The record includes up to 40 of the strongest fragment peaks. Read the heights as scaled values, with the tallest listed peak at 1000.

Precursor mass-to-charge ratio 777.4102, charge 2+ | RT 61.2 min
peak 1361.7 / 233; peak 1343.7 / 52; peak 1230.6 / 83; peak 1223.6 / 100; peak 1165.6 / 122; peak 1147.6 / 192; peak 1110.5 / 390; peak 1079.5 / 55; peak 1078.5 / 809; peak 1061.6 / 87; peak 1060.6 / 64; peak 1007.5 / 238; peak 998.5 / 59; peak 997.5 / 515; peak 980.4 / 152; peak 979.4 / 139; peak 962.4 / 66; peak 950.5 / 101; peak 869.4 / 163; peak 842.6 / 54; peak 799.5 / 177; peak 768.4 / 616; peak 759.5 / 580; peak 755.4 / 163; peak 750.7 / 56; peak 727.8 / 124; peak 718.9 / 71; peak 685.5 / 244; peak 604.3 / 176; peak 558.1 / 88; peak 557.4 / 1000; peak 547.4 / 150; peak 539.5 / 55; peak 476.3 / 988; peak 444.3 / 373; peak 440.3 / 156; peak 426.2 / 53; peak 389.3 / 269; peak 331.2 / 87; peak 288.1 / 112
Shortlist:
1. (tmt)-TLIQNC(triox)GASTIR	0.90
Modified residues: a TMT 6/10/11-plex tag on the N-terminus and trioxidation on C6
Backbone bonds with an ion: 10 of 11
Species: Homo sapiens
Neutral mass: 1552.806 Da
Residues whose order the peaks leave open: I11-R12
Peaks accounted for: y2 +IR at 288.1 | y3 +T at 389.3 | y4 +S at 476.3 | y5 +A at 547.4 | y6 +G at 604.3 | y7 +C(triox) at 755.4 | y8 +N at 869.4 | y9 +Q at 997.5 | y10 +I at 1110.5 | y11 +L at 1223.6 | b1 +(tmt)-T at 331.2 | b2 +L at 444.3 | b3 +I at 557.4 | b4 +Q at 685.5 | b5 +N at 799.5 | b6 +C(triox) at 950.5 | b7 +G at 1007.5 | b8 +A at 1078.5 | b9 +S at 1165.6 | y9-18 at 979.4 | y9-17 at 980.4 | b3-18 at 539.5 | b8-18 at 1060.6 | b8-17 at 1061.6 | b9-18 at 1147.6 | b11-18 at 1361.7 | prec-18^2 at 768.4 | y9 13C at 998.5 | b8 13C at 1079.5

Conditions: Sampled organism(s): Homo sapiens. Recorded for this sample: fraction: 2. The digesting enzyme was trypsin. Peptides were fragmented with CID and the spectra were recorded on Orbitrap Fusion Lumos. MS2 resolution: low (0.5 m/z tolerance).